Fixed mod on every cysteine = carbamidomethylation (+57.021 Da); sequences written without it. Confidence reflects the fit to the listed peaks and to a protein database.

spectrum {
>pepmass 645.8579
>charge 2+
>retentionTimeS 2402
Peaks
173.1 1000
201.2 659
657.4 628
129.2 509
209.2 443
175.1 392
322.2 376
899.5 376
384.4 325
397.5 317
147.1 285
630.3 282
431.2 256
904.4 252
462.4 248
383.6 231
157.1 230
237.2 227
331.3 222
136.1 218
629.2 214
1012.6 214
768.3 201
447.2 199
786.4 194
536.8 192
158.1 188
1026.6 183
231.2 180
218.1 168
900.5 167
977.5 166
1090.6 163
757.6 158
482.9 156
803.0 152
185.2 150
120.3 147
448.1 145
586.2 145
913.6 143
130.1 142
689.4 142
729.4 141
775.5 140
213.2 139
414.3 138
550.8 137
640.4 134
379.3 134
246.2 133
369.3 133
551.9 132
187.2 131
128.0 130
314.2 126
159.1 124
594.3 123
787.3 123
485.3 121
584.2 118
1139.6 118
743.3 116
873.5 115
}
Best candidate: TVLSNM(+15.99)AQVLAK
Confidence in the match: 0.99
Molecular formula: C55H99N15O18S
Monoisotopic mass: 1289.7013 Da
Cleavages seen: 6 of 11
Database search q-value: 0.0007
Source protein: Phosphoenolpyruvate carboxylase (ppc, A0QWX4)
Measured neutral mass: 1289.701 Da
Residues whose order the peaks leave open: T1-V2, S4-M6, A7-V9
Matched peaks: {"129.2": "y1-H2O+", "147.1": "y1+", "173.1": "a2+", "201.2": "b2+", "218.1": "y2+", "314.2": "b3+", "331.3": "y3+", "629.2": "y6+", "873.5": "y8-NH3+", "977.5": "y9+", "1090.6": "y10+"}

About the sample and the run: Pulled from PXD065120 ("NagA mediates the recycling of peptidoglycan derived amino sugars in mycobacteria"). Sample origin: Mycolicibacterium smegmatis. Recorded for this sample: material: whole cells; medium: Middlebrook 7H9; time: mid-exponential phase (OD600 0.8); genotype: wild type. The digest was prepared with trypsin. Spectra from Orbitrap Fusion. Fragment tolerance: 0.5 m/z.